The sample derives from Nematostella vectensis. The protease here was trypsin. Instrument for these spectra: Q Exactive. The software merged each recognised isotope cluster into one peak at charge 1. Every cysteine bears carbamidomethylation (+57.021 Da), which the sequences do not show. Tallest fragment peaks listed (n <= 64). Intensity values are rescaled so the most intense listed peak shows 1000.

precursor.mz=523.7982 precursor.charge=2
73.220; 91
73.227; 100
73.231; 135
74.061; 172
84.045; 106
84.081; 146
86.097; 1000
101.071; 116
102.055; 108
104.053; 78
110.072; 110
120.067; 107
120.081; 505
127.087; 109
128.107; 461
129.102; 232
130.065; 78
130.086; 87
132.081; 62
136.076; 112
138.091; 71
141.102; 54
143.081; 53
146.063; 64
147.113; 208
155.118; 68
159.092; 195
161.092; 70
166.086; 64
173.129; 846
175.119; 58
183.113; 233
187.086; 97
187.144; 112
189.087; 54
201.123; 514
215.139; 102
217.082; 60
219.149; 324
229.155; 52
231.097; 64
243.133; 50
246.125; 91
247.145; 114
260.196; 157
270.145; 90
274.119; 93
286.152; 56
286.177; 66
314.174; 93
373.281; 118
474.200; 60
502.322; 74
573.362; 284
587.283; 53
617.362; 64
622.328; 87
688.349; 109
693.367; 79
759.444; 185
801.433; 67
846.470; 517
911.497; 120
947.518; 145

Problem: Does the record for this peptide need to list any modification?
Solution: None.

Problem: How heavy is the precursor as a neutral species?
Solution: Mass (neutral) 1045.582 Da, computed as (m/z − 1.00728) × 2.

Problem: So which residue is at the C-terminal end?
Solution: It is lysine (K).

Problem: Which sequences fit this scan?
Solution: VTSWAELLK
Confidence: very high

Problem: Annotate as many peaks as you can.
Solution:
T immonium 74.061
E-18 immonium 84.045
K-17 immonium 84.081
L/I immonium 86.097
E immonium 102.055
y1-18 129.102
y1-17 130.086
y1 147.113
W immonium 159.092
int(TS-28) 161.092
a2 173.129
b2-18 183.113
int(TS) 189.087
b2 201.123
int(EL-28) 215.139
int(EL) 243.133
int(SW-28) 246.125
y2 260.196
b3-18 270.145
int(SW) 274.119
int(AEL) 314.174
y3 373.281
int(SWAE) 474.200
y4 502.322
y5 573.362
y6 759.444
y7 846.470
y8 947.518

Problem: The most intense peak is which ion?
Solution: The signal at m/z 86.097 corresponds to L/I immonium, namely the immonium ion of leucine or isoleucine.

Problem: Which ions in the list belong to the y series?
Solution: y1, y2, y3, y4, y5, y6, y7 and y8.